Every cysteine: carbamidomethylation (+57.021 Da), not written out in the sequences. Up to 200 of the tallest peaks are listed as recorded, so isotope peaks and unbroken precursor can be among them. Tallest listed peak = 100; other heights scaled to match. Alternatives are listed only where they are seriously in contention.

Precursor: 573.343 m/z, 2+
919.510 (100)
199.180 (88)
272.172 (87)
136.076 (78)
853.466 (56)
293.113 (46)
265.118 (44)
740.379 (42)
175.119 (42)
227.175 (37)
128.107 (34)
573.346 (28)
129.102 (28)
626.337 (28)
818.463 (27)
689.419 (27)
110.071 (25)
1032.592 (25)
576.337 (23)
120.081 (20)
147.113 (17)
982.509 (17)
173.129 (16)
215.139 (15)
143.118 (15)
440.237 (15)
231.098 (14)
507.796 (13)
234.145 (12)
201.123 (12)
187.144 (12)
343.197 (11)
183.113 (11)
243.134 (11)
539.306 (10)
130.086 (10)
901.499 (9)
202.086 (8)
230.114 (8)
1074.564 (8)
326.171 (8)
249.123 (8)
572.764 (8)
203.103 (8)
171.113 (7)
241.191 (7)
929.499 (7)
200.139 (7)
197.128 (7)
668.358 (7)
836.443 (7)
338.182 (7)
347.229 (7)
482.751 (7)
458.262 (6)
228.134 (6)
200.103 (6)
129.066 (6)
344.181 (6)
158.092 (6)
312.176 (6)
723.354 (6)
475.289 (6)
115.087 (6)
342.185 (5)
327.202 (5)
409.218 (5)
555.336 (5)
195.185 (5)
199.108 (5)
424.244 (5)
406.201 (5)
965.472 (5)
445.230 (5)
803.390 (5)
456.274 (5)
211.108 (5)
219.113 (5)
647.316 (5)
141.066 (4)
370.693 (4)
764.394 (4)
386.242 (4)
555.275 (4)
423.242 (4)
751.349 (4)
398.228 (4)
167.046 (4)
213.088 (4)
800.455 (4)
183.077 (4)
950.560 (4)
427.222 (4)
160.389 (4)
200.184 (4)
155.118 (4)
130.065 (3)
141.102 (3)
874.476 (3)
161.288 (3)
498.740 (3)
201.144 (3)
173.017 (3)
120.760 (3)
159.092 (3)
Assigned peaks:
m/z 147.11: y1
m/z 234.15: y2
m/z 347.23: y3
m/z 475.29: y4
m/z 576.34: y5
m/z 689.42: y6
m/z 818.46: y7
m/z 919.51: y8
m/z 1032.59: y9
m/z 227.18: b2
m/z 129.10: y1-H2O
m/z 130.09: y1-NH3
m/z 458.26: y4-NH3
m/z 800.46: y7-H2O
m/z 901.50: y8-H2O
m/z 507.80: y9-H2O++
m/z 199.18: a2
m/z 573.35: parent++
m/z 326.17: internal LTE-H2O
m/z 343.20: internal LTQ
m/z 344.18: internal LTE
m/z 445.23: internal TELT
m/z 200.18: a2 13C
Candidates:
1. ILTELTQLSK: 99%
Mods: none | Chemical formula: C51H92N12O17 | Intensity explained: 34% | Cleavages seen: 9 of 9 | Peptide ends: one end was not made by the enzyme

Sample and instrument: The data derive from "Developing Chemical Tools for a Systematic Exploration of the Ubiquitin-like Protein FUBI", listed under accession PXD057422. The origin of the sample is Homo sapiens. Recorded for this sample: strain: HEK293T; material: cell lysate pulldown; extract: neutravidin affinity pulldown. The digesting enzyme was trypsin. Mass spectrometer used: Orbitrap Exploris 480. The peak lists were processed by MaxQuant, which moves fragments of known charge to their 1+ m/z.